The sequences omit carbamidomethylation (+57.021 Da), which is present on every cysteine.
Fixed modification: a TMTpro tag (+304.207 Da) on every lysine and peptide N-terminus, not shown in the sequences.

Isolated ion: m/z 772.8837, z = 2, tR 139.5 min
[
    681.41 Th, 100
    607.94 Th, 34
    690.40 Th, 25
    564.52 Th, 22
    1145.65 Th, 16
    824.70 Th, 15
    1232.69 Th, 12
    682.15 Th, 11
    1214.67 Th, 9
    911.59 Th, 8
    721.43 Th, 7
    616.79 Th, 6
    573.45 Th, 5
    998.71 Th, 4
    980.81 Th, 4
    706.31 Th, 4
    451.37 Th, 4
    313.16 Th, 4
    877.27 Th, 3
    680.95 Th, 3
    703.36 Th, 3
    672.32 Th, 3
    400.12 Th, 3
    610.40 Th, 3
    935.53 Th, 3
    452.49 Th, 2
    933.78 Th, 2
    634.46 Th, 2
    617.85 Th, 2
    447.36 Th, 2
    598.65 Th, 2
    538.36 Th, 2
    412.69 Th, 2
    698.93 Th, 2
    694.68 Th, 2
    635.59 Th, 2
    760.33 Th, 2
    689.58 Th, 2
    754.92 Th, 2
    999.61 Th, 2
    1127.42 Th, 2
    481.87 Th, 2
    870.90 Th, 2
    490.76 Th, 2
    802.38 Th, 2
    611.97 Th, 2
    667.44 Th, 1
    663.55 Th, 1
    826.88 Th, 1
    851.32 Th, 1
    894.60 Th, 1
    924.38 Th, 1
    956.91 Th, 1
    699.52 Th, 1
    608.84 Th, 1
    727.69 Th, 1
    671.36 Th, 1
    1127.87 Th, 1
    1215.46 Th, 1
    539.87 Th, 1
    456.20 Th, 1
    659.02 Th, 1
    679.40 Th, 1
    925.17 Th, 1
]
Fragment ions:
313.16	y2
610.40	b3
634.46	y5
703.36	y6-H2O
721.43	y6
824.70	b5
911.59	b6
935.53	y8
998.71	b7
999.61	b7+i
1145.65	b8
1214.67	b9-H2O
1232.69	b9
Peptide matches: {"AAYDVSSFSFF": 0.99}
Mods: only the fixed ones; Calculated monoisotopic mass: 1543.7520 Da; Mass error: +0.6 ppm; Matched intensity: 24%; Bond coverage: 6 of 10; Measured neutral mass: 1543.753 Da; Cleavage: one end was not made by the enzyme; Order taken from the database: A1-Y3, D4-V5

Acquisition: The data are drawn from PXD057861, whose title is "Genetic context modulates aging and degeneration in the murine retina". Sample organism: Mus musculus. Half retinas extracted in methanol:acetonitrile:water, protein pellets resolubilized, reduced, alkylated, trypsin digested, C18 cleaned, TMTpro 16-plex labelled with pooled carrier; nanoLC 180 min on Orbitrap Eclipse with FAIMS, SPS MS3 real-time search, positive mode. Peptides were generated by digestion with trypsin. The spectra come from Orbitrap Eclipse, and fragmentation was by CID. Expect fragment mass errors of up to 0.5 m/z.